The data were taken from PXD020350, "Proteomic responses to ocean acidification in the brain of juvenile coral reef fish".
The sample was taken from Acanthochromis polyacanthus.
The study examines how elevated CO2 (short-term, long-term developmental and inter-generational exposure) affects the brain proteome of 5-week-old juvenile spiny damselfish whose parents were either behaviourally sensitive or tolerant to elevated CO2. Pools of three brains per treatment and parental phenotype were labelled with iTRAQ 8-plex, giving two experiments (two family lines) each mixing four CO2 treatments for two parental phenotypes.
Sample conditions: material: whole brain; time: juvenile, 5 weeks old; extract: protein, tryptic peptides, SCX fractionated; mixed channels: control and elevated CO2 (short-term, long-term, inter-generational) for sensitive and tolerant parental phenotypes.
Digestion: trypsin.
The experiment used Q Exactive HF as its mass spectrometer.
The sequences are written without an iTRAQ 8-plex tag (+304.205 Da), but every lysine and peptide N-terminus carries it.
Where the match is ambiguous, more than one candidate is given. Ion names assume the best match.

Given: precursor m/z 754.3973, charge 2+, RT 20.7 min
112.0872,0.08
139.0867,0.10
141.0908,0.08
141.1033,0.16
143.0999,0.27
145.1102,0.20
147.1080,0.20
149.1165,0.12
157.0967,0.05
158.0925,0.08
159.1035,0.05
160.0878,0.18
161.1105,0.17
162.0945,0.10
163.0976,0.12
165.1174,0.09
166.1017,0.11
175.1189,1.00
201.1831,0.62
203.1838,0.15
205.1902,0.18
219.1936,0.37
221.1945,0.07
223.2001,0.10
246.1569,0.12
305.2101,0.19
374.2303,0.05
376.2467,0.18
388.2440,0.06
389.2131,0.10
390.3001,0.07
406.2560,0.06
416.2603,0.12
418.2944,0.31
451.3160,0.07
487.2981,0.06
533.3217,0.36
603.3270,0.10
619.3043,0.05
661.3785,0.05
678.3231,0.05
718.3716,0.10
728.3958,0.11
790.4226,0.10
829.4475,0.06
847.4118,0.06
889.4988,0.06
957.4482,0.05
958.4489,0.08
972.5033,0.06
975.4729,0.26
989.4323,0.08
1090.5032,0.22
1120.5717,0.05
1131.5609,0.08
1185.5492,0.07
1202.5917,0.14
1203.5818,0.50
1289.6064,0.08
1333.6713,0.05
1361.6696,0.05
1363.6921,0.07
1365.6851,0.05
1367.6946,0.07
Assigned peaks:
175.1189 y1
389.2131 y3
619.3043 y5
718.3716 y6
847.4118 y7
975.4729 y8
1090.5032 y9
418.2944 b1
533.3217 b2
661.3785 b3
790.4226 b4
889.4988 b5
1333.6713 b9
158.0925 y1-NH3
957.4482 y8-H2O
958.4489 y8-NH3
390.3001 a1
112.0872 R-NH3 immonium
305.2101 whole tag
Interpretation: LDQEVTEVDR [high]
Modified residues: only the fixed ones
Chemical formula: C56[13C]7H106N17[15N]O24
Mass error: -2.1 ppm
Share of listed intensity explained: 36%
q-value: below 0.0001
Neutral mass: 1506.780 Da